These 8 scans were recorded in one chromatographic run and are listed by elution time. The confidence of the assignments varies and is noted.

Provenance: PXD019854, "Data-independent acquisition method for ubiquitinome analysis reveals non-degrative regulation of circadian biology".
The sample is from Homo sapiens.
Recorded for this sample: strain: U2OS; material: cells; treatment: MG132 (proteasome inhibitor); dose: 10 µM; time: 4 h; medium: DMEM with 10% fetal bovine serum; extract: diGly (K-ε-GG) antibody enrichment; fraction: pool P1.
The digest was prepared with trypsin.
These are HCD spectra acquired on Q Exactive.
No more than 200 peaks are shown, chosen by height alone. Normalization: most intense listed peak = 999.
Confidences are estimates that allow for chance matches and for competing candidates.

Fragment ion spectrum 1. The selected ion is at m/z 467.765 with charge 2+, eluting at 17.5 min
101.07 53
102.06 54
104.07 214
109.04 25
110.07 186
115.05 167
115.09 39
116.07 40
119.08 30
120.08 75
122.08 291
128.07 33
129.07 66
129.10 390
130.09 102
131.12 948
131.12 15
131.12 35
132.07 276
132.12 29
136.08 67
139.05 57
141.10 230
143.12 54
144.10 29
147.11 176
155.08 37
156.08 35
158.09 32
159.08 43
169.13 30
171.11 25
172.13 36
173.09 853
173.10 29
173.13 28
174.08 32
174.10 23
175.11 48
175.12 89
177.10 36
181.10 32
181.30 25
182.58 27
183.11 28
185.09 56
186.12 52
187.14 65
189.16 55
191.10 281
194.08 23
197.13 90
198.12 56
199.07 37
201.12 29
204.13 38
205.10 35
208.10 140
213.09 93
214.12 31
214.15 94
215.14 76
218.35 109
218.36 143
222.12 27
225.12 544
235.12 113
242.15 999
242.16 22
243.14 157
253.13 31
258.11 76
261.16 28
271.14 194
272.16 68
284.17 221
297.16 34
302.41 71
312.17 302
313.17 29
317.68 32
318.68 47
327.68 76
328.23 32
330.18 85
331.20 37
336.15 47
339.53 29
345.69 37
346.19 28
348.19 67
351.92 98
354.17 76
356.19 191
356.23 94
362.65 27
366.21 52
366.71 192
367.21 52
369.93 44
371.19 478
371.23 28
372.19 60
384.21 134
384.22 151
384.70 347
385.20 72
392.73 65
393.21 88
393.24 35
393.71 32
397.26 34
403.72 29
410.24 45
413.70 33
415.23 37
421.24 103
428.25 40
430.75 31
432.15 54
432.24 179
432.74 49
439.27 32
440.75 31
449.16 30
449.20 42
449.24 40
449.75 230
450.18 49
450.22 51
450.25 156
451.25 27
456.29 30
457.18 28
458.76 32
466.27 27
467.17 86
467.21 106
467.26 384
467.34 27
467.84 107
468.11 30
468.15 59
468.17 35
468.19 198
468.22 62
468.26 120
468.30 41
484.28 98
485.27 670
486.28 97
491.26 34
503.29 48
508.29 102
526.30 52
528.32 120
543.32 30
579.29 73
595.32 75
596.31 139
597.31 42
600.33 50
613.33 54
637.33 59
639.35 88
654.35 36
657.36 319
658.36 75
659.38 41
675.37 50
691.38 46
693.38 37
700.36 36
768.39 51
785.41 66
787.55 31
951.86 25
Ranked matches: not identified
Measured neutral mass: 933.515 Da

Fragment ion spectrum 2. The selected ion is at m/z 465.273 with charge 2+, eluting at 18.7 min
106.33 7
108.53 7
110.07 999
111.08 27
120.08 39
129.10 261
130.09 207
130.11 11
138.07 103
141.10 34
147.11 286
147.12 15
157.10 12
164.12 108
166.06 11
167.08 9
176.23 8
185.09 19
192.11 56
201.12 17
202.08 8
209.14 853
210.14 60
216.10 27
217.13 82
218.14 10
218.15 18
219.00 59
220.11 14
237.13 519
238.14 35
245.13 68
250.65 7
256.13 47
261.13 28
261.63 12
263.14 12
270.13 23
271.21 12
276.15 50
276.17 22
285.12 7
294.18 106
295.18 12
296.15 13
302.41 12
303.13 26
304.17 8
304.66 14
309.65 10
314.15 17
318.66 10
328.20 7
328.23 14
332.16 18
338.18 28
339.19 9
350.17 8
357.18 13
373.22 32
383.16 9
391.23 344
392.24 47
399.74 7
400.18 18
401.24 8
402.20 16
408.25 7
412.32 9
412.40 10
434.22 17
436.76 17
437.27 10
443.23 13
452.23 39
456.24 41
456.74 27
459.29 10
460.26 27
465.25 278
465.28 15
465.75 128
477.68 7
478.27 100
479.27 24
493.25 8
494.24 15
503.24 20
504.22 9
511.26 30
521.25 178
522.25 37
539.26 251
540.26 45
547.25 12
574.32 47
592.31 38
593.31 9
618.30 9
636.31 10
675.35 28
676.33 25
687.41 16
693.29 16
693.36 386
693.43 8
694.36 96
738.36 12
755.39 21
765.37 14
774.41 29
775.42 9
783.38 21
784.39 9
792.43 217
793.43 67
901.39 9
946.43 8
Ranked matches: no confident match
Measured neutral mass: 928.531 Da
A peptide near this m/z would explain some peaks: HVTNSPFK/2 at m/z 465.25, with y1 147.11, b2 237.13, y2 294.18, b3 338.18, y3 391.23, b4 452.23, y4 478.27, b5 539.26, y5 592.31, b6 636.31, y6 693.36, b7 783.38, y7 792.43

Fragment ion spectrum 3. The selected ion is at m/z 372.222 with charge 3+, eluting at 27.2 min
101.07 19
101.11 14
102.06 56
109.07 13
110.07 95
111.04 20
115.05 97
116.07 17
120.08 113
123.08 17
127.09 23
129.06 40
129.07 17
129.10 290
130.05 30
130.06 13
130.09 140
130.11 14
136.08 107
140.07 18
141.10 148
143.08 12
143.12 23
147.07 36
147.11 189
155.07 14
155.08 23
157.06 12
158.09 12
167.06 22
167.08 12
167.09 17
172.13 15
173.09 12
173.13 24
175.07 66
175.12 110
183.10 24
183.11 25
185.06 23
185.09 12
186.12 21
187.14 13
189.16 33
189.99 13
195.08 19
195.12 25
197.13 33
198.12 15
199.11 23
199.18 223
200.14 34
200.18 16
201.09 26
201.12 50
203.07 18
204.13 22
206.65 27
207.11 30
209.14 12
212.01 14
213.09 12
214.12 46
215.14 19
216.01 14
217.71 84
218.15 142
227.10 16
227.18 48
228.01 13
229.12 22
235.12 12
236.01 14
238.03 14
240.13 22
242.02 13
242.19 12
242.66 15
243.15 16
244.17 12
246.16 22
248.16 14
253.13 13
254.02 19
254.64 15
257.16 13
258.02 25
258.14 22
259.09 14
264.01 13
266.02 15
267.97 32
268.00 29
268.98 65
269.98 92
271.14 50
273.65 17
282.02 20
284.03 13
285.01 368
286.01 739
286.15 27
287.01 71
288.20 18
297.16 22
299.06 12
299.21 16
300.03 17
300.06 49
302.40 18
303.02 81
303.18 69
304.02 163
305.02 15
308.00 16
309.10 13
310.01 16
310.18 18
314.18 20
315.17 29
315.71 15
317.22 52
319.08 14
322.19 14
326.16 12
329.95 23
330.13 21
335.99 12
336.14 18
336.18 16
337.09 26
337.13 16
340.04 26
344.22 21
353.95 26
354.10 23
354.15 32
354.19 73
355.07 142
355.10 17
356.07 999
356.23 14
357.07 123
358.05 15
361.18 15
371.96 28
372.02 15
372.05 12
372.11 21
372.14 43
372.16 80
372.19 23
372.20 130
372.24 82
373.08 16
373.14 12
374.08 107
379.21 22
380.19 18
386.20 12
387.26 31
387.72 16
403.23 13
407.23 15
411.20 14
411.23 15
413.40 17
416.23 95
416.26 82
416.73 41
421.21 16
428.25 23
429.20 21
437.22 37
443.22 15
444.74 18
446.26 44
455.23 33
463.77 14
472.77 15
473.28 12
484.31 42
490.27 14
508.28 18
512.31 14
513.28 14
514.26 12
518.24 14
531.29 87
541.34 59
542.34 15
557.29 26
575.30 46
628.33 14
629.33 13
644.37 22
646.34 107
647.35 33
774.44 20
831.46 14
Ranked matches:
#1 LLK[+114.0429]AEEVAK (prob. 99%)
Elemental formula: C49H87N13O16
Bonds covered: 7 of 8
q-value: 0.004
Protein's organism: Homo sapiens
Measured neutral mass: 1113.644 Da
Order taken from the database: none
Assigned peaks:
- Imm-K, 101.11
- Imm-E, 102.06
- y1-H2O, 129.10
- y1-NH3, 130.09
- y1, 147.11
- a2, 199.18
- y2-H2O, 200.14
- a2 13C, 200.18
- y2-NH3, 201.12
- y2, 218.15
- b2, 227.18
- y3-H2O, 299.21
- y3, 317.22
- y4-H2O, 428.25
- y7++, 444.74
- y4, 446.26
- y5-H2O, 557.29
- y5, 575.30
- y6-H2O, 628.33
- y6, 646.34
- y6 13C, 647.35

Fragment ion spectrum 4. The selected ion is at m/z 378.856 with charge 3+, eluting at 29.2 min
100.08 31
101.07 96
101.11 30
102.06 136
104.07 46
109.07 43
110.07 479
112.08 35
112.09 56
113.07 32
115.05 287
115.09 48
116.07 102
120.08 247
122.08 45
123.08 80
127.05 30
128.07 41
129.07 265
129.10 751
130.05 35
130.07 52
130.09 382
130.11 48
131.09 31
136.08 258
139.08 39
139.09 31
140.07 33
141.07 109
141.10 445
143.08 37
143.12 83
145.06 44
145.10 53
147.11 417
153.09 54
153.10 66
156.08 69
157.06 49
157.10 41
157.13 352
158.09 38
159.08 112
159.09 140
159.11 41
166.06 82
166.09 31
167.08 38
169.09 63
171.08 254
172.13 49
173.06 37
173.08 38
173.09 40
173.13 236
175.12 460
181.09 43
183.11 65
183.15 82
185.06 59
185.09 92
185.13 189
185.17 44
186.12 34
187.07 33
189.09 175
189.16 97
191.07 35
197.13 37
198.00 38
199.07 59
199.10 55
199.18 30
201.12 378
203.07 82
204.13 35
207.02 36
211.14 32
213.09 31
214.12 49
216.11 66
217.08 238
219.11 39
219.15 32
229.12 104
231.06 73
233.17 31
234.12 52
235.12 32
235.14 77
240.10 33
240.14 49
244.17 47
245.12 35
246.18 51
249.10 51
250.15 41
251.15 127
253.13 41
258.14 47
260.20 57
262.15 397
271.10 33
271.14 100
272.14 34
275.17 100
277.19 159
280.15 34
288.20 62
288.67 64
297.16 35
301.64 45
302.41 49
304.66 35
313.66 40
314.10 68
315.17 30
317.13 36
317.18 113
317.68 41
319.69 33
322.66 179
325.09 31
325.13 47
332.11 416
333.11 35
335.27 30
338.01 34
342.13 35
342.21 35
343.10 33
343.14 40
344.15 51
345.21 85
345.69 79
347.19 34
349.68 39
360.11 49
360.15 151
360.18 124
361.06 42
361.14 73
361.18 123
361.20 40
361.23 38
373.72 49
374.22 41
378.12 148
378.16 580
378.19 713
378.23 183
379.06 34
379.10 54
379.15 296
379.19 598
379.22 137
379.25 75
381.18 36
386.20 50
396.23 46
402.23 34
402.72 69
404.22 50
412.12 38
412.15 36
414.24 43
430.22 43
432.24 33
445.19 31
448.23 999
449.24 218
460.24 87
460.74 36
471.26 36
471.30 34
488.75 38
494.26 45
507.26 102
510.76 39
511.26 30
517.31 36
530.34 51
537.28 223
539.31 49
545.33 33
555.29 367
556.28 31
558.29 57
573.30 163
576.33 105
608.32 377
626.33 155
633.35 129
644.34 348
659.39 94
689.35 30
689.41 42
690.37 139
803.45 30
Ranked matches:
#1 TDDLK[+114.0429]WSR (prob. 90%)
Elemental formula: C48H75N15O17
Bonds covered: 6 of 7
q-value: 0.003
Protein's organism: Homo sapiens
Measured neutral mass: 1133.546 Da
Order taken from the database: T1-D2
Assigned peaks:
- Imm-R-NH3, 112.09
- y1-NH3, 158.09
- Imm-W, 159.09
- y1, 175.12
- a2, 189.09
- b2-H2O, 199.07
- y3-NH3++, 216.11
- b2, 217.08
- y2-NH3, 245.12
- y2, 262.15
- b3-H2O, 314.10
- b3, 332.11
- b3 13C, 333.11
- internal DDL, 344.15
- y4++, 345.69
- y5++, 402.23
- y3-H2O, 430.22
- b4, 445.19
- y3, 448.23
- y3 13C, 449.24
- internal DLK[+114.0429], 471.26
- y4, 690.37
- y5, 803.45

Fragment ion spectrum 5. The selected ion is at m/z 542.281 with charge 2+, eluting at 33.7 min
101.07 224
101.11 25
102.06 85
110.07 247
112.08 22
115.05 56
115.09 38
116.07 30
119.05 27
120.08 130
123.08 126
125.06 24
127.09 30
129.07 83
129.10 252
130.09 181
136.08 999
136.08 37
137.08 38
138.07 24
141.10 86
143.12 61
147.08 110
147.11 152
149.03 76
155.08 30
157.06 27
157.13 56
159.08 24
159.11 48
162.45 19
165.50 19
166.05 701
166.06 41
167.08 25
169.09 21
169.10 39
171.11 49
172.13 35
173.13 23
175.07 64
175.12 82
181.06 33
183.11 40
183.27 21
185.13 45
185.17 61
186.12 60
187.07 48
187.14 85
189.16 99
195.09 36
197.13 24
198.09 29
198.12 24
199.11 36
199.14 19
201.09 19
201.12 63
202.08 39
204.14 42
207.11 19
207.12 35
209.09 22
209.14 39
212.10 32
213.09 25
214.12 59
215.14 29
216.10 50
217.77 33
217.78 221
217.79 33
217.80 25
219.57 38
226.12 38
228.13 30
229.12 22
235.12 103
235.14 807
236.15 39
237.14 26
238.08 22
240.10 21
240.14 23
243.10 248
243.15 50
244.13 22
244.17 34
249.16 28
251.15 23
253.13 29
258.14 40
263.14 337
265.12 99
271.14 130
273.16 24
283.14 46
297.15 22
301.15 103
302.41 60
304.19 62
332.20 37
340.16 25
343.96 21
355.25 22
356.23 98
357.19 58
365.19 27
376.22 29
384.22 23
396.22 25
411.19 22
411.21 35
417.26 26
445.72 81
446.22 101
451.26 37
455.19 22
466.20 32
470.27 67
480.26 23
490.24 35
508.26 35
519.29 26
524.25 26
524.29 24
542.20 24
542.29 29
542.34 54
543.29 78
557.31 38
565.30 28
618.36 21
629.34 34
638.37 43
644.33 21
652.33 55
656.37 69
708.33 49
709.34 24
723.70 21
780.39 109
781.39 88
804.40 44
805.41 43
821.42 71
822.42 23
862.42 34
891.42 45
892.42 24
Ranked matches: unknown
Measured neutral mass: 1082.547 Da

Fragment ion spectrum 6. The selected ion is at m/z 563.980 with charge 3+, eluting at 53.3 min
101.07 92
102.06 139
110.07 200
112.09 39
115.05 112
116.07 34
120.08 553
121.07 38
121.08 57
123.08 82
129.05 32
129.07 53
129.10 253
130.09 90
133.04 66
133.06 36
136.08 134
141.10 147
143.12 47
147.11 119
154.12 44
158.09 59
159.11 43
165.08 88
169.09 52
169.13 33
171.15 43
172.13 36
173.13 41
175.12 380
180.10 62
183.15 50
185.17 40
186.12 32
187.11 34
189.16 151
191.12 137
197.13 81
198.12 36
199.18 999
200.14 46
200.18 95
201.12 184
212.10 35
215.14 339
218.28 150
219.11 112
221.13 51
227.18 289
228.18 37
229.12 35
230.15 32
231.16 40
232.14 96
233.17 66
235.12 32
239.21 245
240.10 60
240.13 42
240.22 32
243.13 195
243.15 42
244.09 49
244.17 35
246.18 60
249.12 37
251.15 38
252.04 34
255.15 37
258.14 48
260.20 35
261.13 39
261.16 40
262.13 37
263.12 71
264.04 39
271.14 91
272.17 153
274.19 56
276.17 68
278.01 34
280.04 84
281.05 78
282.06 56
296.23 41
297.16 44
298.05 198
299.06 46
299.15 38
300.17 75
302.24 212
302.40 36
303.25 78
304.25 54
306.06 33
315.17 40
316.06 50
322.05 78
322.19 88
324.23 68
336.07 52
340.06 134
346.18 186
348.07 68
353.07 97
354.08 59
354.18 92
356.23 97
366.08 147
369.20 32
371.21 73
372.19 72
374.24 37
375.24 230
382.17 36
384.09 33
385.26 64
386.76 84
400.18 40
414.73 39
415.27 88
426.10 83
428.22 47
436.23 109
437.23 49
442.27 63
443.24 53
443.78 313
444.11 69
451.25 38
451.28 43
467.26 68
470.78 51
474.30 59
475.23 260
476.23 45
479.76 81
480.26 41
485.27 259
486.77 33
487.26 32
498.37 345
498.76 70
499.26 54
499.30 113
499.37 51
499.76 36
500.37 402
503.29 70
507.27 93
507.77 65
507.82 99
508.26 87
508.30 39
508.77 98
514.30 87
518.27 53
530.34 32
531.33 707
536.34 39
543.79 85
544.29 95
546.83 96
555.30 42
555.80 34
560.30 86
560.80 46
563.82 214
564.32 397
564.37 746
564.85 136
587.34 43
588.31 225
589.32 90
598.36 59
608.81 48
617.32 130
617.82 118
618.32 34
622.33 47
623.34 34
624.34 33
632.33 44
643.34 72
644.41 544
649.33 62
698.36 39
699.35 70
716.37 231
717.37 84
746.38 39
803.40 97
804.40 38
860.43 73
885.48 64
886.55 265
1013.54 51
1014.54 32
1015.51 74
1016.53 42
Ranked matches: no confident match
Measured neutral mass: 1688.918 Da

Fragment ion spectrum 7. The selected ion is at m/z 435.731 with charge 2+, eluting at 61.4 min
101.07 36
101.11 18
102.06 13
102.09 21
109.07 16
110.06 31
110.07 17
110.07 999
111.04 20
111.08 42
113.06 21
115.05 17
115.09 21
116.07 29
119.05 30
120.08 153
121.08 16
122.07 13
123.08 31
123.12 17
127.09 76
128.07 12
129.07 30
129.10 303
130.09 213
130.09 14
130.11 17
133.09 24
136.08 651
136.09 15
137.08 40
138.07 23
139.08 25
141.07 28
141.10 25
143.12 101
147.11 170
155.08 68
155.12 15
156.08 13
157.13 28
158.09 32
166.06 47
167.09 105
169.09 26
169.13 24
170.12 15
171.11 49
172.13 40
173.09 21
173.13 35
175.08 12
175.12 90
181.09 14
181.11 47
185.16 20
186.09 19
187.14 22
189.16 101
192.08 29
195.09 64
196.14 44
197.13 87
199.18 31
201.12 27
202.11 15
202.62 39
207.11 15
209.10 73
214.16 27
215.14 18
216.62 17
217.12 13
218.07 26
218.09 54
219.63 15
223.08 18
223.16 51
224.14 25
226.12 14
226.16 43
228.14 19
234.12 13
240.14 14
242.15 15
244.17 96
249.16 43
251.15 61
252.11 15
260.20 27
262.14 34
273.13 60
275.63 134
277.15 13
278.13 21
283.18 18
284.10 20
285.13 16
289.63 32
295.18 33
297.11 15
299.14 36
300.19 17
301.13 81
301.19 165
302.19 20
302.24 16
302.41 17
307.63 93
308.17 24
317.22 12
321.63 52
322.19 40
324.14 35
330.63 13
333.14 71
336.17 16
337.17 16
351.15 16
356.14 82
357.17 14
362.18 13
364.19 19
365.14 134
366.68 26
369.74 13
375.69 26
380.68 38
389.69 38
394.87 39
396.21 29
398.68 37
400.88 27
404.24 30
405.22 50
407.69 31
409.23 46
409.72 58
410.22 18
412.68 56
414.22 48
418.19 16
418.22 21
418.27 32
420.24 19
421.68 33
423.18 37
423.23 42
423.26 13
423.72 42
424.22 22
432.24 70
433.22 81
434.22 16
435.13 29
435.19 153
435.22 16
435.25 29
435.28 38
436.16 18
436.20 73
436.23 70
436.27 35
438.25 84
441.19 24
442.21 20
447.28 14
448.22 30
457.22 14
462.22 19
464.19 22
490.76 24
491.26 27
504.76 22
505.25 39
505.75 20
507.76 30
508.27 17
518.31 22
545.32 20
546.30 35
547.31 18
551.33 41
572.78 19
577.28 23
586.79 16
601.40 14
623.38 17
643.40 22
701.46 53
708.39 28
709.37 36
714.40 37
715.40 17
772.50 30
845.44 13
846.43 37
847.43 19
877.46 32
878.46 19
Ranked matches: none found
Measured neutral mass: 869.447 Da
A peptide near this m/z would explain some peaks: QLAHIYHYYIHGPK/4 at m/z 435.73, with y1 147.11, b2 242.15, y2 244.17, y3 301.19, y4 438.25, y5 551.33, y6 714.40, y7 877.46

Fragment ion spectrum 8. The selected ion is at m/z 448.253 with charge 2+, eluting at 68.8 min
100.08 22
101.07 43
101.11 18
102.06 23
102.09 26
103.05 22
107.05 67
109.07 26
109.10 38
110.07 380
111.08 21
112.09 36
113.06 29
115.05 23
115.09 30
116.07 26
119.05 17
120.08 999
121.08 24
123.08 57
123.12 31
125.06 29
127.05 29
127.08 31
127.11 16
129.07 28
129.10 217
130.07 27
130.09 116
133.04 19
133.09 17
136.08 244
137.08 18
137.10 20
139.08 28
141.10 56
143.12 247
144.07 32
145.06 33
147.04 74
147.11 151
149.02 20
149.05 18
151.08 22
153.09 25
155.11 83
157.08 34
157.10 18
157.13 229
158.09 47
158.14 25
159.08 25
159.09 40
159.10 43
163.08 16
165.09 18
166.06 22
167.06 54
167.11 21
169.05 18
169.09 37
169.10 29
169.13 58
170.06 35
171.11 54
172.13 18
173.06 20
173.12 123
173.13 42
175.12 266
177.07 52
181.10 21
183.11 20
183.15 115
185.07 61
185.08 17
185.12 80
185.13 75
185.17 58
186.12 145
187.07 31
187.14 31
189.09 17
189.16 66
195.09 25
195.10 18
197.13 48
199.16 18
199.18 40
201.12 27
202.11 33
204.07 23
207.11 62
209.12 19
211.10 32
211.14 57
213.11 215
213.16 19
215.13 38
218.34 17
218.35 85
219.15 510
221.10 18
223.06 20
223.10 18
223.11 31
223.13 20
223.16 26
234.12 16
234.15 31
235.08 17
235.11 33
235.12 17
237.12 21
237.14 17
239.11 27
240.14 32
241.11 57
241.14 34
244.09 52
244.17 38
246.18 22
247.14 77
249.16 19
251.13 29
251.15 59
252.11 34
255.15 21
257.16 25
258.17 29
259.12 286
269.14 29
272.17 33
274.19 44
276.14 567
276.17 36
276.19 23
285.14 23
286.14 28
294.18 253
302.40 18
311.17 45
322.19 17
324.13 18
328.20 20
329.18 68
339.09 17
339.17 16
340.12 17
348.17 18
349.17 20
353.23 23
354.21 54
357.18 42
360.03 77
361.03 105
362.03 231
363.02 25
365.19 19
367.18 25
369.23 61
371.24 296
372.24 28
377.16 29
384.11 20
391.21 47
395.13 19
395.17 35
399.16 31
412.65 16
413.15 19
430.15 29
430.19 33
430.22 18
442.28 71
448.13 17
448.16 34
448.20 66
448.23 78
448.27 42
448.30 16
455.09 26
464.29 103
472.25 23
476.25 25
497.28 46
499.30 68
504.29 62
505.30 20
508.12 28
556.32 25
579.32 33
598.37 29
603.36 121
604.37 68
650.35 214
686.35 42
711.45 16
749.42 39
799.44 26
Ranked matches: no peptide assigned
Measured neutral mass: 894.491 Da